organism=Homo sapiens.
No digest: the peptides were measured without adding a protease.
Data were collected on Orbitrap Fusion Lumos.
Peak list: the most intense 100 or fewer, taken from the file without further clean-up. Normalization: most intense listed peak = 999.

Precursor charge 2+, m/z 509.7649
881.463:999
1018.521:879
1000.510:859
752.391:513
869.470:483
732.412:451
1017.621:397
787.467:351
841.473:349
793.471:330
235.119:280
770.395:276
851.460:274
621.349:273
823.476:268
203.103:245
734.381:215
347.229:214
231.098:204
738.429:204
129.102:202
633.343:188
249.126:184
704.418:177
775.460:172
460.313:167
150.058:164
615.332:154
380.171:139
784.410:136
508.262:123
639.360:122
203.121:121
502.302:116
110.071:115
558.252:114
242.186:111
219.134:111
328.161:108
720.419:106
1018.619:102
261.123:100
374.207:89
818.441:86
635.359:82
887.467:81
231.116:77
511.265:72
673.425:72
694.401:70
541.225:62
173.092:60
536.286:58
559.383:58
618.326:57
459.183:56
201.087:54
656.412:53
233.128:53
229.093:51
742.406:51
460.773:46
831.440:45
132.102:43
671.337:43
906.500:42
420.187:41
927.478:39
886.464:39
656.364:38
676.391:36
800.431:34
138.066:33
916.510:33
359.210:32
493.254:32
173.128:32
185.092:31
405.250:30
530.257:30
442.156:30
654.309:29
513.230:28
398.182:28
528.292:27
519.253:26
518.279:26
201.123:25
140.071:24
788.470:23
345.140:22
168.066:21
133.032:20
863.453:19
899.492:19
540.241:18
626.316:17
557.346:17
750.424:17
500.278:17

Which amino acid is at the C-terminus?
Methionine (M)

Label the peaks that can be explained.
110.071 Imm-H
150.058 y1
231.116 y2-H2O
235.119 b2
249.126 y2
359.210 KMV internal
374.207 PYI internal
380.171 y3
398.182 b3
405.250 YIK internal
493.254 b4-H2O
502.302 PYIK internal
536.286 YIKM internal
621.349 y5
633.343 PYIKM internal
639.360 b5
732.412 PYIKMV internal
742.406 a6
752.391 b6-H2O
770.395 b6
784.410 y6
841.473 a7
851.460 b7-H2O
869.470 b7
881.463 y7
1018.521 parent

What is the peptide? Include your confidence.
HPYIKMVM
Estimated confidence: 0.99
Not ruled out: -
Looks chimeric with: TENNVIKSL [z=2] - y1 132.102, y2 219.134, b2 231.098, b3 345.140, y3 347.229, b4 459.183, y4 460.313, b5 558.252, y5 559.383, b6 671.337, y6 673.425, y7 787.467, b8 886.464, y8 916.510